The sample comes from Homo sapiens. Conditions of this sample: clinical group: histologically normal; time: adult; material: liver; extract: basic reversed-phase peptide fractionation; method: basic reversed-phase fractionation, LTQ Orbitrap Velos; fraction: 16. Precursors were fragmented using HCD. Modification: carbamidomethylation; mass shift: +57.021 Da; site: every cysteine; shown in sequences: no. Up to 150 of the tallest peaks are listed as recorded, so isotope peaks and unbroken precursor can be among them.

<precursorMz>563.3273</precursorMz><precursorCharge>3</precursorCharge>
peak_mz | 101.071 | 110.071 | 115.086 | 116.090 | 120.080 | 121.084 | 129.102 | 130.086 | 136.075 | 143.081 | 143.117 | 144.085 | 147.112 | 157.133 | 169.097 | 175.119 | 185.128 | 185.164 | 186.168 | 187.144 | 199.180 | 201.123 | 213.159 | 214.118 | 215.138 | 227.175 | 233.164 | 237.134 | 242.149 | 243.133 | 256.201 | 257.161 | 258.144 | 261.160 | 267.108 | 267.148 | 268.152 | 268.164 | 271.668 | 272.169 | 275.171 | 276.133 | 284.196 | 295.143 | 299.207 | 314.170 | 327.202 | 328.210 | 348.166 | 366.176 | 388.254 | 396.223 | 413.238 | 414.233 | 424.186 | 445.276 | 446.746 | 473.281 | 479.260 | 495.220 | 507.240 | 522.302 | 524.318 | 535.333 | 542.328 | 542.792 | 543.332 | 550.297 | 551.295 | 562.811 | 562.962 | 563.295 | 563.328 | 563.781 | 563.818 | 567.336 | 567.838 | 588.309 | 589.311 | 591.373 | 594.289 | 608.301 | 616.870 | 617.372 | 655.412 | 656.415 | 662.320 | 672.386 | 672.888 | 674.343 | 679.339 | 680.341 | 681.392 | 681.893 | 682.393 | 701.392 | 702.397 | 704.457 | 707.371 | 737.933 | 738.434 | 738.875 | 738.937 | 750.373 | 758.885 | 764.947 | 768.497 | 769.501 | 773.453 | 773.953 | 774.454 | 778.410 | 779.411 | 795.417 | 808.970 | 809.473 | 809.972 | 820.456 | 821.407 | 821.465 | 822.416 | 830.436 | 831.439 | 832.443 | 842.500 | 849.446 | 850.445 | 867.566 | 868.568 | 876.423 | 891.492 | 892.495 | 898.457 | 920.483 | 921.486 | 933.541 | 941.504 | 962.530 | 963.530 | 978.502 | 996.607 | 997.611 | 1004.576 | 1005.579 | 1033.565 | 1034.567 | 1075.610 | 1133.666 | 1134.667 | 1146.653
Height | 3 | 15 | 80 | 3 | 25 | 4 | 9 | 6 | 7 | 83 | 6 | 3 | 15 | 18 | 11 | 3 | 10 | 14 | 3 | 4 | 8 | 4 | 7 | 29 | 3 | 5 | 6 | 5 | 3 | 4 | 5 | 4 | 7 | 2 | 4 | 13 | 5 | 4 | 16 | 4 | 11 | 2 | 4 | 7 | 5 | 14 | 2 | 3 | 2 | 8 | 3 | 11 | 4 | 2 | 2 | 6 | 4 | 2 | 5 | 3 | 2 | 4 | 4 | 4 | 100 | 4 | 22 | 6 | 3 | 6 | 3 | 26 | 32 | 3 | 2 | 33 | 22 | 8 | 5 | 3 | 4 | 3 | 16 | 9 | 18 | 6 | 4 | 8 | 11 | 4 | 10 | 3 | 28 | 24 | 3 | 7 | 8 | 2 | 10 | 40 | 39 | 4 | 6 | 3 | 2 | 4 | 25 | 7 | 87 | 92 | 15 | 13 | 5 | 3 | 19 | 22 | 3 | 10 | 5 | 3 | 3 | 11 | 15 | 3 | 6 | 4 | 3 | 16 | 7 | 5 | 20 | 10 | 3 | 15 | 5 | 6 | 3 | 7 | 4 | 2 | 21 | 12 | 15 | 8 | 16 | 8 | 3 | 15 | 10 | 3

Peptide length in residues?
Residue count: 16.

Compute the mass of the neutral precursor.
M = (m/z − 1.00728) × 3 = 1686.960 Da.

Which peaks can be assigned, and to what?
m/z 542.328: y5+
m/z 773.953: y14++ isotope
m/z 773.453: y14++
m/z 143.081: b2+
m/z 115.086: a2+
m/z 737.933: y13++
m/z 738.434: y13++ isotope
m/z 567.336: y10++
m/z 563.328: precursor+++
m/z 214.118: b3+
m/z 681.392: y12++
m/z 768.497: y7+
m/z 681.893: y12++ isotope
m/z 543.332: y5+ isotope
m/z 567.838: y10++ isotope
m/z 809.473: y15++ isotope
m/z 996.607: y9+
m/z 808.970: y15++
m/z 655.412: y6+
m/z 157.133: internal AI-CO
m/z 867.566: y8+
m/z 1033.565: b10+
m/z 616.870: y11++
m/z 271.668: y5++
m/z 920.483: b9+
m/z 110.071: immonium H
m/z 1133.666: y10+
m/z 147.112: y1+
m/z 774.454: y14++ 2nd isotope
m/z 314.170: internal AIE
m/z 185.164: internal VL-CO
m/z 997.611: y9+ isotope
m/z 275.171: y2+
m/z 672.888: y12-H2O++ isotope
m/z 396.223: internal PGLQ
m/z 1134.667: y10+ isotope
m/z 185.128: internal AI
m/z 617.372: y11++ isotope
m/z 129.102: y1-H2O+
m/z 366.176: internal EVH
m/z 672.386: y12-H2O++
m/z 199.180: internal LL-CO
m/z 1034.567: b10+ isotope
m/z 769.501: y7+ isotope
m/z 258.144: y2-NH3+
m/z 868.568: y8+ isotope
m/z 213.159: internal VL
m/z 656.415: y6+ isotope
m/z 130.086: y1-NH3+
m/z 445.276: y4+
m/z 738.937: y13++ 2nd isotope
m/z 479.260: internal IEVH
m/z 227.175: internal LL
m/z 237.134: internal VH
m/z 821.407: b8+
m/z 299.207: a4+
m/z 921.486: b9+ isotope
m/z 267.108: internal HE
m/z 268.164: internal LPG
m/z 257.161: y2-H2O+
m/z 243.133: internal IE
m/z 413.238: internal AIEV
m/z 272.169: y5++ isotope
m/z 101.071: immonium Q
m/z 809.972: y15++ 2nd isotope
m/z 242.149: internal LQ
m/z 215.138: internal IE-CO
m/z 495.220: internal EVHE
m/z 116.090: a2+ isotope
m/z 328.210: y6++
m/z 1146.653: b11+
m/z 144.085: b2+ isotope
m/z 822.416: b8+ isotope
m/z 186.168: internal VL-CO isotope
m/z 388.254: y3+
m/z 682.393: y12++ 2nd isotope
m/z 327.202: b4+
m/z 348.166: internal EVH-H2O

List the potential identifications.
AAAIEVHEVLLPGLQK
Match probability: 0.99

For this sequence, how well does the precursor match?
m/z calculated: 563.3296. Resulting error: -4.0 ppm.

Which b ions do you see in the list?
b2, b3, b4, b8, b9, b10 and b11.

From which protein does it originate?
Fumarate hydratase, mitochondrial (FH, P07954), residues 198 to 213.

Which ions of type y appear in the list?
y1, y2, y3, y4, y5, y6, y7, y8, y9, y10, y11, y12, y13, y14 and y15.